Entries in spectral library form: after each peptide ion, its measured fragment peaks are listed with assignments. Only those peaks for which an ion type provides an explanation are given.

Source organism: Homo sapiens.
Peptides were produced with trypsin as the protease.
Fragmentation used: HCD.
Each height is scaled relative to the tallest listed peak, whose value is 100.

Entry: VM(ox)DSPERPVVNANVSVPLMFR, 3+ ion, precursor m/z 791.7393
120.081 3 immonium F
158.092 2 y1-NH3
175.119 3 y1
183.112 2 b2-CH4SO
186.086 5 NA internal
186.123 4 VN-CO internal
214.117 4 VN internal
247.110 13 b2
263.068 3 M(ox)D internal
296.197 2 PVV internal
332.186 9 y5++
362.137 4 b3
399.196 2 VNAN internal
449.169 10 b4
453.228 3 y3
464.713 3 b8++
514.246 12 b9++
620.803 5 b11++
646.339 4 y5-NH3
656.318 15 b12++
663.363 100 y5
704.831 5 b13-NH3++
713.346 14 b13++
762.426 16 y6
762.879 10 b14++
763.416 3 y14-NH3++
797.391 4 b15-H2O++
831.364 9 b7
849.461 97 y7
954.510 4 y17-NH3++
963.024 20 y17++
1006.535 19 y18++
1027.487 12 b9
1055.550 3 y19-NH3++
1062.581 22 y9
1064.051 32 y19++
1126.554 14 b10
1133.599 10 y10
1240.593 3 b11
1247.666 4 y11
1311.628 9 b12
P(correct): 99%